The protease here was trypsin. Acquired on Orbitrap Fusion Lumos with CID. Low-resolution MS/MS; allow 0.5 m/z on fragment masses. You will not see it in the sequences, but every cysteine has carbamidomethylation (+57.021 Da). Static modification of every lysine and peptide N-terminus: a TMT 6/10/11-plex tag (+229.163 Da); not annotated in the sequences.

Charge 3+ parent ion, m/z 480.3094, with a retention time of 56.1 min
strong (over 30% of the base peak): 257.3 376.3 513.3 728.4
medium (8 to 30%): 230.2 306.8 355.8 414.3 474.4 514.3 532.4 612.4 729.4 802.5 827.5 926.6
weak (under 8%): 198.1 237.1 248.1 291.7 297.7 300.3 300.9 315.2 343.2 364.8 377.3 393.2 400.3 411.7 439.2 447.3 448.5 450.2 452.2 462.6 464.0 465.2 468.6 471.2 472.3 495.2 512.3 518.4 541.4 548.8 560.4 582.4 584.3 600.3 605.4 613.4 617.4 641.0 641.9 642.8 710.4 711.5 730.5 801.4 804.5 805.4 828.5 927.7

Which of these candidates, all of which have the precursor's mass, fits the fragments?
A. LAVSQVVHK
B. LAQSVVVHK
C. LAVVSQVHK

Pick A, LAVSQVVHK. Matched b and y ions per candidate: 16 for A, 14 for B and 12 for C.

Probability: 99%
Interpreted peaks: 376.3 (y1); 612.4 (y3); 306.8 (y3++); 711.5 (y4); 548.8 (y8++); 343.2 (b1); 600.3 (b4); 728.4 (b5); 827.5 (b6); 532.4 (b8++); 582.4 (b4-H2O); 710.4 (b5-H2O); 355.8 (b5-H2O++); 315.2 (a1); 257.3 (y2++ or b3++); 414.3 (b2 or b6++); 513.3 (y2 or b3); 926.6 (b7 or y6); 474.4 (prec-H2O+++); 377.3 (y1 isotope); 613.4 (y3 isotope); 729.4 (b5 isotope); 828.5 (b6 isotope)